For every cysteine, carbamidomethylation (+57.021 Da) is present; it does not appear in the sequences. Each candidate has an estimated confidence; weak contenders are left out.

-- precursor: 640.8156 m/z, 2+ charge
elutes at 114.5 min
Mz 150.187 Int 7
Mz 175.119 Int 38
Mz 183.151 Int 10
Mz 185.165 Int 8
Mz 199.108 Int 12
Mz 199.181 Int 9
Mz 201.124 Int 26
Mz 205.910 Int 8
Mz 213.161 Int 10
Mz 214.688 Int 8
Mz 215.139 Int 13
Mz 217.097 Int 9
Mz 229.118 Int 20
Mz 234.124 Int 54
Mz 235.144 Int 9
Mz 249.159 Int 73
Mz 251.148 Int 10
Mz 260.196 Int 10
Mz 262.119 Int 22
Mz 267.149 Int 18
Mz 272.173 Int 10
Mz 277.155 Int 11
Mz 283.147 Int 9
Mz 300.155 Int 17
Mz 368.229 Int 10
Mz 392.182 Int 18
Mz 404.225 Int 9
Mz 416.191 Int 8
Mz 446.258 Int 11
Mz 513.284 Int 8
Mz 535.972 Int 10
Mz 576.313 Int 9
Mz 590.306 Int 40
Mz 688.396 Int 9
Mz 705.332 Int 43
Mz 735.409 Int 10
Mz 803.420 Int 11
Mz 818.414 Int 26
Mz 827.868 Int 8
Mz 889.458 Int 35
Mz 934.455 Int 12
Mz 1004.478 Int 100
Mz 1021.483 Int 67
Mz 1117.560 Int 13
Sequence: YLDALDWQTR
Probability correct: 0.99
Modified residues: none
Calculated mass: 1279.6197 Da
Intensity explained: 54%
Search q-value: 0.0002
Species: Aquifex aeolicus
What each peak is: y1 at 175.119 | LD-CO internal at 201.124 | LD internal at 229.118 | a2 at 249.159 | b2 at 277.155 | LDA internal at 300.155 | b3 at 392.182 | y3 at 404.225 | WQT internal at 416.191 | y4 at 590.306 | y5 at 705.332 | y6 at 818.414 | y7 at 889.458 | y8 at 1004.478 | y9 at 1117.560

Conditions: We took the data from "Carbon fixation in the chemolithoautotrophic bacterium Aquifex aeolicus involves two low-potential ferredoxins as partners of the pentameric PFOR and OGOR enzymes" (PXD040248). Sample origin: Aquifex aeolicus. Recorded for this sample: strain: VF5; material: cells; medium: SME mineral medium with thiosulfate under H2/CO2; time: late exponential phase; extract: total protein extract (5% SDS), S-Trap digestion. Digestion protease: trypsin. Fragmentation: HCD; instrument: Q Exactive.